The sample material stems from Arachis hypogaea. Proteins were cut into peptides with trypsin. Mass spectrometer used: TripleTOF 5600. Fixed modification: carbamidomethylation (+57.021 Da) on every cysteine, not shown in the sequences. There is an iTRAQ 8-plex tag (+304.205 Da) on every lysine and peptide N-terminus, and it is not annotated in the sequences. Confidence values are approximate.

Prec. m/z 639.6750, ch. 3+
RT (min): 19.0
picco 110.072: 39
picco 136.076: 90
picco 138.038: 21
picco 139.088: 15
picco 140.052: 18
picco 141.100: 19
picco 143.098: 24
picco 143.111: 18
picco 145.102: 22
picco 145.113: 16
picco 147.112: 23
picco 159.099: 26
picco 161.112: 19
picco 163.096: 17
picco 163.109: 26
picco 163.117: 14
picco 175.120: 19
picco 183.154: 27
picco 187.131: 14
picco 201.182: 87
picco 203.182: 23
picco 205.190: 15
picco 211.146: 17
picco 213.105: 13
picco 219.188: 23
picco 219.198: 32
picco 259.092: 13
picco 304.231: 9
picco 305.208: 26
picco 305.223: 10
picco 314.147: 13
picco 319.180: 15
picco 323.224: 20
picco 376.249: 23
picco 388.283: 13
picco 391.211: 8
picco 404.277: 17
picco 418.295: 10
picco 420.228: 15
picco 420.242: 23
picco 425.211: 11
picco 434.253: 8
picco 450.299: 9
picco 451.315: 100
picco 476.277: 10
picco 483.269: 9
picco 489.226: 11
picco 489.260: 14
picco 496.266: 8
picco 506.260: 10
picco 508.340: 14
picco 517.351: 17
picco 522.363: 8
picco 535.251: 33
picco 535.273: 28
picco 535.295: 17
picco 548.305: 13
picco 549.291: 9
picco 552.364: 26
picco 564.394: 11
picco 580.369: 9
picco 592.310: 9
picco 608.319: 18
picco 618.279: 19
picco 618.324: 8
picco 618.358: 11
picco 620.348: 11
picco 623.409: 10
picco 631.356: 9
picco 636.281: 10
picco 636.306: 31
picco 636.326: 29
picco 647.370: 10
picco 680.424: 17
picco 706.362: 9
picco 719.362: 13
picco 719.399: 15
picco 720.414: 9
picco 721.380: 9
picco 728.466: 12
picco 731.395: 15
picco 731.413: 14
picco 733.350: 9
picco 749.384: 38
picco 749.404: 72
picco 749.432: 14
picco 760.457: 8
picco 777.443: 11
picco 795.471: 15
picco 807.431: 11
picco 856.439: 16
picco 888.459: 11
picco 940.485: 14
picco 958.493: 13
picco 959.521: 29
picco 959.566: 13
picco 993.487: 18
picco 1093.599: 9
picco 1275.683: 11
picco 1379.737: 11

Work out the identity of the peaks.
[(136.076, "Imm-Y"), (420.242, "b1"), (451.315, "y1"), (535.273, "b2"), (552.364, "y2"), (608.319, "a3"), (623.409, "y3"), (636.306, "b3"), (680.424, "y4"), (731.395, "b4-H2O"), (749.404, "b4"), (777.443, "y5-H2O"), (959.521, "b6")]

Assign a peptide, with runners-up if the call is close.
DDTLPLYDGATK [99%]

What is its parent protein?
Protein SIEVE ELEMENT OCCLUSION B (Ahy_B06g084955, A0A444YT49), residues 327 to 338; it is shared, with other genes numbering 2.

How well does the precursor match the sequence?
m/z calculated: 639.6857. Resulting error: -16.7 ppm.